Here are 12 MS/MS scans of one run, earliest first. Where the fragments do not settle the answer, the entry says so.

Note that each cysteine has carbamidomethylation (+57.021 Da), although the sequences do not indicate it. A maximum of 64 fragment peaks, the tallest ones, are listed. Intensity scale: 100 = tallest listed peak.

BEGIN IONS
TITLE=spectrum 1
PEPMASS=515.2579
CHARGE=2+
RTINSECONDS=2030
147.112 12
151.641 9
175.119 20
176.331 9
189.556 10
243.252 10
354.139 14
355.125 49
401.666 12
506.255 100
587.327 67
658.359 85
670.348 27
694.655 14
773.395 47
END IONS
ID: QGADAANQVR
Confidence: highly likely, 90%
Formula: C40H68N16O16
Calculated monoisotopic mass: 1028.4999 Da
Intensity explained: 79%
Organism: Bdellovibrio bacteriovorus
Fragment matches: y1+ (175.119), b4-H2O+ (354.139), b4-NH3+ (355.125), parent-H2O++ (506.255), y5+ (587.327), y6+ (658.359), y7+ (773.395)

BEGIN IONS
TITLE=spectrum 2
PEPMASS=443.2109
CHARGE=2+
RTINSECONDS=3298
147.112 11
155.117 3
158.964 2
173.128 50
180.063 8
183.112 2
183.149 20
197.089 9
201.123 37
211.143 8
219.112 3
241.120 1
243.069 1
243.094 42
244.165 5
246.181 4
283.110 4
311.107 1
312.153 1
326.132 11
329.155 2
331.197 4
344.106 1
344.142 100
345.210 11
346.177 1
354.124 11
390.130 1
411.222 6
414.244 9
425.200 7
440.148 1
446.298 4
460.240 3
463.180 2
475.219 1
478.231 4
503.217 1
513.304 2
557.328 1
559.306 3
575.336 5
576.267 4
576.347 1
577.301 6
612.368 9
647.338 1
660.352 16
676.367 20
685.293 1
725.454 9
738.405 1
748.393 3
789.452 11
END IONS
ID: unknown

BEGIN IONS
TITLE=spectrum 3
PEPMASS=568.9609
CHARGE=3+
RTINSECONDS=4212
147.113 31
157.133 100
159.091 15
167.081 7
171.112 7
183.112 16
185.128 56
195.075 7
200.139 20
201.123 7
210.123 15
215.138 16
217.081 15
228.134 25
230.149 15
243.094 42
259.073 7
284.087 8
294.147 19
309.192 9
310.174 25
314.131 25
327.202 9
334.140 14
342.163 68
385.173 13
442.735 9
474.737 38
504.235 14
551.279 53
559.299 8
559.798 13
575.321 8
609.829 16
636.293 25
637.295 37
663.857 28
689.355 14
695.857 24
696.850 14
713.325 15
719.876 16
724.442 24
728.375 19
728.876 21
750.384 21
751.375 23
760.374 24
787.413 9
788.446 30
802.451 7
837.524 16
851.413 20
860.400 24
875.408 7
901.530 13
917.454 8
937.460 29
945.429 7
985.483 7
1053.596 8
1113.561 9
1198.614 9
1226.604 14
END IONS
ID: no reliable match

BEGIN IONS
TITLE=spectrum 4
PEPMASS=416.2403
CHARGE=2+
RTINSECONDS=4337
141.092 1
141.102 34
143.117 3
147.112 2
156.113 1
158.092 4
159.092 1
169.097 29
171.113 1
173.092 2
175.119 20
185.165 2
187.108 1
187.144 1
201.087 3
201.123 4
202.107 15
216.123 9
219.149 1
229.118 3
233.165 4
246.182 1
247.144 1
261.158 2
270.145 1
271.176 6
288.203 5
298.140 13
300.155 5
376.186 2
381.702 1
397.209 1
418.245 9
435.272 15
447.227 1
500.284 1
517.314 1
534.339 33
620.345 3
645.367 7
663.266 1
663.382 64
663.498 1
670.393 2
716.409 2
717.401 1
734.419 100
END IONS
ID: PAEVFLR
Confidence: highly likely, 90%
Formula: C39H62N10O10
Calculated monoisotopic mass: 830.4650 Da
Intensity explained: 88%
Fragment matches: a2+ (141.102), y1-NH3+ (158.092), b2+ (169.097), internal-AE-CO (173.092), y1+ (175.119), internal-AE (201.087), internal-EV-CO (201.123), internal-VF-CO (219.149), internal-EV (229.118), internal-FL-CO (233.165), internal-VF (247.144), internal-FL (261.158), a3+ (270.145), y2-NH3+ (271.176), y2+ (288.203), b3+ (298.140), internal-AEV (300.155), internal-EVF (376.186), b4+ (397.209), y3-NH3+ (418.245), y3+ (435.272), internal-AEVF (447.227), y4-NH3+ (517.314), y4+ (534.339), y5-H2O+ (645.367), y5+ (663.382), y6-H2O+ (716.409), y6+ (734.419)

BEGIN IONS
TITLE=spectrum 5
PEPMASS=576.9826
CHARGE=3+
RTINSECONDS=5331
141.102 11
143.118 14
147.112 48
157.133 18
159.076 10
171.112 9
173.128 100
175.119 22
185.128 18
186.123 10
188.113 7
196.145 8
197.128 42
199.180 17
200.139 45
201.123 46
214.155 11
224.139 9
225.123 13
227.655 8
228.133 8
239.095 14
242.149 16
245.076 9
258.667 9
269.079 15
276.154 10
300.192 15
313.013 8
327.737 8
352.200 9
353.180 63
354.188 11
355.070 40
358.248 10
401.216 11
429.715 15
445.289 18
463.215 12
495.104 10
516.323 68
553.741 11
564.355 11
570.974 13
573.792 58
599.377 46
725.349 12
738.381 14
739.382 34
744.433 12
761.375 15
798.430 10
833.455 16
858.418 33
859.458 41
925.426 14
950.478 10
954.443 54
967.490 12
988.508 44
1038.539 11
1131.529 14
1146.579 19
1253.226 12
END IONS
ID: no confident match

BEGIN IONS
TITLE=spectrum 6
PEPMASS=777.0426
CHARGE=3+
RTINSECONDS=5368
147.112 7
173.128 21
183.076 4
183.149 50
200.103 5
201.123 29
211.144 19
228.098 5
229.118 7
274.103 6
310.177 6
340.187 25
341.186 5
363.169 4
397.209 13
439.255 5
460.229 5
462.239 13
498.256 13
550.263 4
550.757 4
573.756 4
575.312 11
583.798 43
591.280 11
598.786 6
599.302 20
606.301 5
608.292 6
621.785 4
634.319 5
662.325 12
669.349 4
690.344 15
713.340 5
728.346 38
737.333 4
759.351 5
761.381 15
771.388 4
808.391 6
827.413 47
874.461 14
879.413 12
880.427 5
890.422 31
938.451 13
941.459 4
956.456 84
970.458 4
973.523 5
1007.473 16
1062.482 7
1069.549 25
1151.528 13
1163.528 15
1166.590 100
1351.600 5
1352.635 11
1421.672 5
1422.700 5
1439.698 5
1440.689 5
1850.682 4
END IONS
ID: no peptide assigned

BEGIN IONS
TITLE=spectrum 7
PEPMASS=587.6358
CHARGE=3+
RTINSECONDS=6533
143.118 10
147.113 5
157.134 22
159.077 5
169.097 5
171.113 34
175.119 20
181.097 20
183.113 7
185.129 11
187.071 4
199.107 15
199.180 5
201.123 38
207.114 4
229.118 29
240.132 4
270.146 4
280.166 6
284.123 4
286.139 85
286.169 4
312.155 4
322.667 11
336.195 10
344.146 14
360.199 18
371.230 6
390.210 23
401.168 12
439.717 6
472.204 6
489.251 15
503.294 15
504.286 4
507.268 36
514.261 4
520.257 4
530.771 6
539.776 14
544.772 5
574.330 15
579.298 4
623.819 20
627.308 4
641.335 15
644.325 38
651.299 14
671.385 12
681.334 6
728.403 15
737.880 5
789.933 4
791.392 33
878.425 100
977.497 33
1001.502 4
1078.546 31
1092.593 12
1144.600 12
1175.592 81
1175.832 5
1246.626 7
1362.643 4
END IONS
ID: no reliable match

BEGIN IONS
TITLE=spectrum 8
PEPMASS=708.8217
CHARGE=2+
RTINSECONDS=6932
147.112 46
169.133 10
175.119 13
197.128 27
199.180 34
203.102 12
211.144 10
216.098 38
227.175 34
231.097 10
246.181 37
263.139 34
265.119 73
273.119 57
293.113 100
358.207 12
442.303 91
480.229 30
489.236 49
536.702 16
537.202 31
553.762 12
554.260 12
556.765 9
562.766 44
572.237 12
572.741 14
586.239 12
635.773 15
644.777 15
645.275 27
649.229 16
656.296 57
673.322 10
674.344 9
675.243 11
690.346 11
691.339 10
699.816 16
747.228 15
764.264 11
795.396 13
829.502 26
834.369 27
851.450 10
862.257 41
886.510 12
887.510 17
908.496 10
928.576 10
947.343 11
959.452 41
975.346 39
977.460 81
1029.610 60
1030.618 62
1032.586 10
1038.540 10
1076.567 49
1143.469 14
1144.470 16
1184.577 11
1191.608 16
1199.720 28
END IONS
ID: unassigned

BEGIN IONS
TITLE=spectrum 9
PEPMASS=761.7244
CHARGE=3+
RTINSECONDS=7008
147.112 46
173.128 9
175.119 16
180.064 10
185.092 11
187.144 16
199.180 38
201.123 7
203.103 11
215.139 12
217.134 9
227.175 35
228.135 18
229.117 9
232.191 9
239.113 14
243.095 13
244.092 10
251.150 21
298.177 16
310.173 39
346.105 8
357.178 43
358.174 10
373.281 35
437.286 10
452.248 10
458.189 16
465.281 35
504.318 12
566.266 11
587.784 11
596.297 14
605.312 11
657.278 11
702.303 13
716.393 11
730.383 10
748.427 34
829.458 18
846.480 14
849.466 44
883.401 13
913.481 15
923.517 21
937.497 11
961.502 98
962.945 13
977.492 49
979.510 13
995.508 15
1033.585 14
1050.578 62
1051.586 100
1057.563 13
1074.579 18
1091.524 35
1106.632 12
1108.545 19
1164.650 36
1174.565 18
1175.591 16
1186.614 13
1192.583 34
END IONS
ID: unassigned

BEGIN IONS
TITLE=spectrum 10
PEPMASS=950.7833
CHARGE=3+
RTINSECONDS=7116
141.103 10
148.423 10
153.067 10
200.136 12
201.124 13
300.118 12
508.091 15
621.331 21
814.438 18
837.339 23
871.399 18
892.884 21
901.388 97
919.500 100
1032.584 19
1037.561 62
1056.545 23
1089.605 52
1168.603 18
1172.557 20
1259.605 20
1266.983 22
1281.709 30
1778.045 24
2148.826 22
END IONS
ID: no confident match

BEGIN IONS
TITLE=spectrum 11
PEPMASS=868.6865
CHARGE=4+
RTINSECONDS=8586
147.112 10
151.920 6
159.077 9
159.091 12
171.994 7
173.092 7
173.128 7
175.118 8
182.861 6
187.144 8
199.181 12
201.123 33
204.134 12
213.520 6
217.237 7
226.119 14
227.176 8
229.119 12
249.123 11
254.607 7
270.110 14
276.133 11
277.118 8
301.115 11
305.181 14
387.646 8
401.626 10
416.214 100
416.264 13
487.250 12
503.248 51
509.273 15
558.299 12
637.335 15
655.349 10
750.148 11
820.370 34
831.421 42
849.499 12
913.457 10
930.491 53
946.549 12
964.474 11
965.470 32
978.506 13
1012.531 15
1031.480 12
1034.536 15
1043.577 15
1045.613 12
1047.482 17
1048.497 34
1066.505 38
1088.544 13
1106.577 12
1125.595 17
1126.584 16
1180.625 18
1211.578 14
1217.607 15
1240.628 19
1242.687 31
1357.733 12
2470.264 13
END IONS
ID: none found

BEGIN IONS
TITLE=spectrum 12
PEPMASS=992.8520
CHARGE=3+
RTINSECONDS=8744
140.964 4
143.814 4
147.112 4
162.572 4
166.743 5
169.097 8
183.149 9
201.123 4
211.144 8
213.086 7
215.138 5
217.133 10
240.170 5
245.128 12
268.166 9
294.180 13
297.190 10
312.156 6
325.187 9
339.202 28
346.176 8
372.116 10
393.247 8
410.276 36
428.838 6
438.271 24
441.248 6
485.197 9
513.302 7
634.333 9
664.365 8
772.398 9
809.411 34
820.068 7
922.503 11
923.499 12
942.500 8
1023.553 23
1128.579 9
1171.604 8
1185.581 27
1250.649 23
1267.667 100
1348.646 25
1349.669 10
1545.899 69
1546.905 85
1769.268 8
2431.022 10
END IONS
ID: no peptide assigned

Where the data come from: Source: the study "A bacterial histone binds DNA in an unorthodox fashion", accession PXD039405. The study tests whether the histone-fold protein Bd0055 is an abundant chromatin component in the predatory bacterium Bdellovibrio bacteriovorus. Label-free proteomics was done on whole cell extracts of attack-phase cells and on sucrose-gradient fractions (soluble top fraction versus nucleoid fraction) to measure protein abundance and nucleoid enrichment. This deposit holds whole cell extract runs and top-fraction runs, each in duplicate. The sample: organism: Bdellovibrio bacteriovorus; material: cells; extract: whole cell extract; method: Q Exactive, HCD, 120 min gradient. Peptides were generated by digestion with trypsin. The technique used to fragment the peptides was HCD.